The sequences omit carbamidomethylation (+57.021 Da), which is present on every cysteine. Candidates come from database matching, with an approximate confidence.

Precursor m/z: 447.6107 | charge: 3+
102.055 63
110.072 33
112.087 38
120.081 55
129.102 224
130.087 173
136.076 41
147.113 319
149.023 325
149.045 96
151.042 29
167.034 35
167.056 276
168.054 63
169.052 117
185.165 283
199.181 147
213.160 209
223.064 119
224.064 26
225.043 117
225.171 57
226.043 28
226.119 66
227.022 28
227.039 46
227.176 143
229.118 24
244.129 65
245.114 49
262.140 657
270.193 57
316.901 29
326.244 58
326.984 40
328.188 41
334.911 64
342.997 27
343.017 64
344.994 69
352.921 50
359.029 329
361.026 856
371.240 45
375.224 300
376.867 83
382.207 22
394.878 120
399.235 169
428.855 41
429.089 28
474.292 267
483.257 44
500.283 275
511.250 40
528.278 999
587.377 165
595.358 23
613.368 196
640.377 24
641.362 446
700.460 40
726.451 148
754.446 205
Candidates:
- RLEEILIVIDK 99%
Modifications: none
Theoretical neutral mass: 1339.8075 Da
Explained intensity: 63%
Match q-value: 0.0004
Neutral mass: 1339.810 Da
Order taken from the database: R1-L2
Peak annotations: Imm-E (102.06), Imm-R-NH3 (112.09), y1-H2O (129.10), y1-NH3 (130.09), y1 (147.11), IV-CO internal (185.17), IL-CO internal (199.18), IV internal (213.16), IL internal (227.18), ID internal (229.12), y2-H2O (244.13), y2-NH3 (245.11), y2 (262.14), b2 (270.19), LIV internal (326.24), VID internal (328.19), a3 (371.24), y3 (375.22), b3-NH3 (382.21), b3 (399.24), y4 (474.29), a4 (500.28), b4-NH3 (511.25), b4 (528.28), y5 (587.38), a5 (613.37), b5 (641.36), y6 (700.46), a6 (726.45), b6 (754.45)

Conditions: This one is from Rattus norvegicus. Conditions of this sample: method: nanoLC-MS/MS, data-dependent acquisition, label-free. Protease for the digest: trypsin.